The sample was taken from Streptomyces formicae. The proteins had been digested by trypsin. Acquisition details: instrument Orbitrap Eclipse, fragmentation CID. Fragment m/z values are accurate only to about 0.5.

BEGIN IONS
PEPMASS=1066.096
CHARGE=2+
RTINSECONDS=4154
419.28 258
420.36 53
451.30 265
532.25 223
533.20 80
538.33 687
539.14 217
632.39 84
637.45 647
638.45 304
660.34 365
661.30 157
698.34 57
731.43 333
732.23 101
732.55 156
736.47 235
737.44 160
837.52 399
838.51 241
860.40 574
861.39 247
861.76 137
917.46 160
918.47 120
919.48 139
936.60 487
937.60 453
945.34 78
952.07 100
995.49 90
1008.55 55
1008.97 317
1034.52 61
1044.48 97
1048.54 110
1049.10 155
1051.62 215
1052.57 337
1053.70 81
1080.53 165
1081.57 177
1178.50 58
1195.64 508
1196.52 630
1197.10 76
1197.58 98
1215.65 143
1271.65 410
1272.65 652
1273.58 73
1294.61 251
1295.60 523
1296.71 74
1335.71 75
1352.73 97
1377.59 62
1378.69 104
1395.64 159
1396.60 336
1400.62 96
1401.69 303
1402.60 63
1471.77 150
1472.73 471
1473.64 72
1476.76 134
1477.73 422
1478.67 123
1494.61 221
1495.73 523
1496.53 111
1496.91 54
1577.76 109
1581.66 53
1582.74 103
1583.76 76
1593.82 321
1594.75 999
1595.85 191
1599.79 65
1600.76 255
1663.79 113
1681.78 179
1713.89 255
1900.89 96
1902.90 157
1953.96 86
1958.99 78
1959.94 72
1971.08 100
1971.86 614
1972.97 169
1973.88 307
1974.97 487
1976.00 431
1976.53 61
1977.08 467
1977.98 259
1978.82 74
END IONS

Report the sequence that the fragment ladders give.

Converting the precursor at m/z 1066.096 (2+) to neutral mass gives 2130.177 Da.

y series from the C-terminal end, starting value H2O + H+ (19.018):
y1 451.30: +432.28 = K(+304.21)
y2 538.33: +87.03 = S
y3 637.45: +99.12 = V
y4 736.47: +99.02 = V
y5 837.52: +101.05 = T
y6 936.60: +99.08 = V
y7 1051.62: +115.02 = D
y9 1271.65: +220.03 = a mass that would fit G + Y
y10 1400.62: +128.97 = E
y11 1471.77: +71.15 = A
y12 1599.79: +128.02 = Q
From: last y ion; to: whole peptide (MH+); difference: 531.39 = a mass that would fit A + R, or L/I + N, or Q + V, after taking off the terminal +304.21

b ladder from the N-terminus, baseline proton = 1.007:
b1 419.28: +418.27 = N with the terminal +304.21
b2 532.25: +112.97 = L/I
b3 660.34: +128.09 = Q
b4 731.43: +71.09 = A
b5 860.40: +128.97 = E
b6 917.46: +57.06 = G
b7 1080.53: +163.07 = Y
b8 1195.64: +115.11 = D
b9 1294.61: +98.97 = V
b10 1395.64: +101.03 = T
b11 1494.61: +98.97 = V
b12 1593.82: +99.21 = V
Step from the last b ion to MH+ less water: 519.35 = a mass that would fit K(+304.21) + S

Match: [TMTpro]-NLQAEGYDVTVVSK[TMTpro], calculated mass 2130.182 Da. The ladders do not distinguish L from I.

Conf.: 0.99
Identified fragments:
| m/z | ion |
|---|---|
| 538.33 | y2 |
| 637.45 | y3 |
| 860.40 | b5 |
| 1195.64 | b8 |
| 936.60 | y6 |
| 1477.73 | b11-17 |
| 1271.65 | y9 |
| 837.52 | y5 |
| 660.34 | b3 |
| 731.43 | b4 |
| 1593.82 | b12 |
| 638.45 | y3 isotope |
| 451.30 | y1 |
| 419.28 | b1 |
| 1294.61 | b9 |
| 861.39 | b5 isotope |
| 838.51 | y5 isotope |
| 736.47 | y4 |
| 532.25 | b2 |
| 1494.61 | b11 |
| 539.14 | y2 isotope |
| 1051.62 | y7 |
| 1080.53 | b7 |
| 917.46 | b6 |
| 1395.64 | b10 |
| 661.30 | b3 isotope |
| 1471.77 | y11 |
| 919.48 | y6-17 |
| 1476.76 | b11-18 |
| 1478.67 | b11-17 isotope |
| 918.47 | b6 isotope |
| 1663.79 | b13-17 |
| 1378.69 | b10-17 |
| 732.23 | b4 isotope |
| 1400.62 | y10 |
| 632.39 | a3 |
| 533.20 | b2 isotope |
| 1599.79 | y12 |
| 1377.59 | b10-18 |
| 1034.52 | y7-17 |
| 1178.50 | b8-17 |
| 420.36 | b1 isotope |